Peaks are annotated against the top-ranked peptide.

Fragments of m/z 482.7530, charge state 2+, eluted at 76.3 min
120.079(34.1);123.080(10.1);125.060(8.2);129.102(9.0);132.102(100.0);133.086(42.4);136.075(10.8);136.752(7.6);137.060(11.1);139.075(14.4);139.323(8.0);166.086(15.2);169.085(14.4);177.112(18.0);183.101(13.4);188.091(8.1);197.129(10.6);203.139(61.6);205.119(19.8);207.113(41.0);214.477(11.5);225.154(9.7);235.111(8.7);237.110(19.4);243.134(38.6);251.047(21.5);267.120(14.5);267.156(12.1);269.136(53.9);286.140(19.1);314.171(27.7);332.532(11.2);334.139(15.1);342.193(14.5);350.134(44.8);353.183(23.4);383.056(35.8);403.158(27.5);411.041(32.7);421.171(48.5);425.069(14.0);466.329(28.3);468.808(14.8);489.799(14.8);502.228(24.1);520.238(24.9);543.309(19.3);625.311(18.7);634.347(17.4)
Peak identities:
- 132.102: y1 +L
- 203.139: y2 +A
- 235.111: b2 +SF
- 350.134: b3 +D
- 421.171: b4 +A
- 520.238: b5 +V
- 314.171: y3-H2O
- 403.158: b4-H2O
- 502.228: b5-H2O
- 207.113: a2
- 286.140: int DAV
- 334.139: int FDA
- 120.079: Imm-F
Best hit: SFDAVLEAL
Probability correct: 99%
Theoretical neutral mass: 963.4913 Da
Mass error: +0.1 ppm
Backbone bonds with an ion: 6 of 8
Protein's organism: Homo sapiens
Order not shown by the fragments: S1-F2, L6-E7

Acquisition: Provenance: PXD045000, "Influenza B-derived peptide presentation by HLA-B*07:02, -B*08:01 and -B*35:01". The sample was prepared from Homo sapiens. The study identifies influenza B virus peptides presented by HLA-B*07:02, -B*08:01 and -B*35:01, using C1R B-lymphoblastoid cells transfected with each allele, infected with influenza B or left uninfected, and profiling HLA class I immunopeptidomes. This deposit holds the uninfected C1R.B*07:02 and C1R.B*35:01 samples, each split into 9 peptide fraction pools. Experimental condition: strain: C1R.B*07:02; material: B-lymphoblastoid cells; genotype: transfected with HLA-B*07:02; treatment: uninfected; extract: HLA class I peptides immunopurified with W6/32 antibody; fraction: pool 7. No enzymatic digestion preceded the measurement of these peptides. The mass spectrometer was Q Exactive.